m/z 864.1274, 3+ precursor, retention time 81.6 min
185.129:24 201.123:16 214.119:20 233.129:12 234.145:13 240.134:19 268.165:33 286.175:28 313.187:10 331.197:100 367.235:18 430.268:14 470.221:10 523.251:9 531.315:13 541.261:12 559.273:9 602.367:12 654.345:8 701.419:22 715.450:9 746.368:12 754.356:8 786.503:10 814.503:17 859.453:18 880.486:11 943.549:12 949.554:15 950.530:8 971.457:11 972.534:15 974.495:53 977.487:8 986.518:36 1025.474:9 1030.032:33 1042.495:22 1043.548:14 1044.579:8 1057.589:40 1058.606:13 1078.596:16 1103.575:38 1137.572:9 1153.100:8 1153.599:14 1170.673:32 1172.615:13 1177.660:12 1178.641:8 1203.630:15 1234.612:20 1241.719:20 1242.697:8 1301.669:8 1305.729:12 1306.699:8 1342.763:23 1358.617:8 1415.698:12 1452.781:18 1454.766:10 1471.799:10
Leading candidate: AITVFSPDGHLFQVEYAIEAVKR, 0.99
Modified residues: none | Precursor error: +0.5 ppm | Cleavages seen: 13 of 22 | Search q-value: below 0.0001 | Source protein: Proteasome subunit alpha type (Esi_0003_0161, D7FW08) | Position in protein: 8-30 | Organism: Ectocarpus siliculosus
Peak labels: 185.129 = b2, 268.165 = b3-H2O, 286.175 = b3, 367.235 = b4-H2O, 602.367 = y5, 715.450 = y6, 880.486 = y15^2, 949.554 = y8, 986.518 = y17^2, 1030.032 = y18^2, 1078.596 = y9, 1103.575 = y19^2, 1153.100 = y20^2, 1153.599 = y20^2+i, 1177.660 = y10, 1203.630 = y21^2, 1305.729 = y11, 1452.781 = y12

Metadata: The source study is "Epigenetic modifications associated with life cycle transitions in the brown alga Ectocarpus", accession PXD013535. This one is from Ectocarpus siliculosus. The digestion used trypsin. Which instrument and fragmentation? Q Exactive HF-X and HCD.